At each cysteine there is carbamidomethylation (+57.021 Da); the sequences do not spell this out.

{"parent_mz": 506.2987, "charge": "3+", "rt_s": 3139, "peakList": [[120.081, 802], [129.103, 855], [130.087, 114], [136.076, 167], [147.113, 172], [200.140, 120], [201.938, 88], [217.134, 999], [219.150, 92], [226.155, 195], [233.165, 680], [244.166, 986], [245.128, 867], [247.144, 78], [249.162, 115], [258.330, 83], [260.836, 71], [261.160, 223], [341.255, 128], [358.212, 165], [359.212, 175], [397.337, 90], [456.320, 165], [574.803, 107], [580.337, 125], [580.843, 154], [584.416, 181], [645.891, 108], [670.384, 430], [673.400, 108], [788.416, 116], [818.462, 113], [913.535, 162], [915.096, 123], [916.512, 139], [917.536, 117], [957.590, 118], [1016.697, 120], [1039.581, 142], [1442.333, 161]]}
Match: PFIFVDDVKLVPK (confidence 99%)
Elemental formula: C75H117N15O18
Calculated monoisotopic mass: 1515.8701 Da
Error: +2.7 ppm
Bonds covered: 7 of 12
From protein: Secernin-1 (SCRN1, Q12765)
Order not shown by the fragments: P1-F2, F4-V5, D6-V8, L10-V11
What each peak is: imm. F 120.081 | y1-H2O 129.103 | y1-NH3 130.087 | y1 147.113 | a2 217.134 | int. FV-CO 219.150 | y2-H2O 226.155 | int. FI-CO 233.165 | y2 244.166 | b2 245.128 | int. FV 247.144 | int. FI 261.160 | int. VKL 341.255 | b3 358.212 | y4 456.320 | y10++ 580.337 | y10++ isotope 580.843 | y5 584.416 | y8 913.535

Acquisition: Sample source (organism): Homo sapiens. For digestion, trypsin was used. Spectra were acquired by HCD fragmentation.